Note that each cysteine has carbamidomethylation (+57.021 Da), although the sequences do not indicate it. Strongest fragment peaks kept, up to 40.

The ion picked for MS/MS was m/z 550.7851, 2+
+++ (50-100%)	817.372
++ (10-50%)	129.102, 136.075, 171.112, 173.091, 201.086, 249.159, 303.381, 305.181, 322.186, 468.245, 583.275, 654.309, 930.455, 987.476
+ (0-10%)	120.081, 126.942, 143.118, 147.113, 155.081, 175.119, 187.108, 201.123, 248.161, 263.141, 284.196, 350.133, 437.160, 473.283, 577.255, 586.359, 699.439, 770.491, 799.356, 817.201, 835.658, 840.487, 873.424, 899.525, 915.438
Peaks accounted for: 129.102 (y1-H2O) | 136.075 (imm. Y) | 143.118 (a2) | 147.113 (y1) | 171.112 (b2) | 248.161 (y2) | 284.196 (b3) | 305.181 (y3) | 350.133 (int(YAD)) | 468.245 (y4) | 583.275 (y5) | 654.309 (y6) | 799.356 (y7-H2O) | 817.372 (y7) | 930.455 (y8) | 987.476 (y9)
Interpretation: LGIYADYGTK - very strong
Modifications: none
Chemical formula: C51H77N11O16
Calculated monoisotopic mass: 1099.5550 Da
Bond coverage: 9 of 9
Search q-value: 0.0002
Observed mass: 1099.556 Da
Order not fixed by the main ion series: none

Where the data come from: Derived from Stylophora pistillata. Sample details: material: whole body tissue; treatment: seawater pCO2 ~940 ppm; time: 62 days; medium: seawater at 28 C; method: Q Exactive HF, label-free. Cleavage enzyme: trypsin. The peptide ions were fragmented by HCD.